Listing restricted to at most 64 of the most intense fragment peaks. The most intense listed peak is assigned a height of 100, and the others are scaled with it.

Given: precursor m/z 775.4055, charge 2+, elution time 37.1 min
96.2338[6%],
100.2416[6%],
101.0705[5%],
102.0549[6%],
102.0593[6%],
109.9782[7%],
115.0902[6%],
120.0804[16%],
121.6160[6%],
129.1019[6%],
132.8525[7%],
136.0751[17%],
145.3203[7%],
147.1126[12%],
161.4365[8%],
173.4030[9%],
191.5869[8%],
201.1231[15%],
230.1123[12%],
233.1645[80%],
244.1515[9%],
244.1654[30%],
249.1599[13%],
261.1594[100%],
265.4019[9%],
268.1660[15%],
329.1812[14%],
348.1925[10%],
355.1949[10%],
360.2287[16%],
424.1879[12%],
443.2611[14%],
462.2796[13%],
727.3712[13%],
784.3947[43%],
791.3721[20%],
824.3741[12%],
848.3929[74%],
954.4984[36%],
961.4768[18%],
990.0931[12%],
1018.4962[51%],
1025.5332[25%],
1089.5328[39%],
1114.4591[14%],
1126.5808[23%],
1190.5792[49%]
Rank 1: LFVTAGLGGM[+15.9949]SGAQPK
Conf.: 99%
Precursor error: -0.4 ppm; Matched intensity: 78%; Backbone bonds with an ion: 10 of 15; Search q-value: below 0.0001; Protein match: Urocanate hydratase (hutU, A0A2A6EE48); Species: Prevotella intermedia
Explained peaks: b2 (261.1594), a2 (233.1645), y9 (848.3929), y11 (1018.4962), y13 (1190.5792), y9-CH4SO (784.3947), y12 (1089.5328), y11-CH4SO (954.4984), y2 (244.1654), y12-CH4SO (1025.5332), y13-CH4SO (1126.5808), y8 (791.3721), y10 (961.4768), immonium F (120.0804), b3 (360.2287), int VT (201.1231), y4 (443.2611), int VTAG (329.1812), y8-CH4SO (727.3712), y1 (147.1126), int TAG (230.1123), y3-NH3 (355.1949), int FVT (348.1925), y1-H2O (129.1019), immonium Q (101.0705)

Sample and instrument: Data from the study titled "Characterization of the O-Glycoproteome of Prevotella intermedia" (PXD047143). organism=Prevotella intermedia ATCC 25611 = DSM 20706. Recorded for this sample: strain: ATCC 25611. The digestion used trypsin. For these measurements the instrument was Orbitrap Fusion Lumos.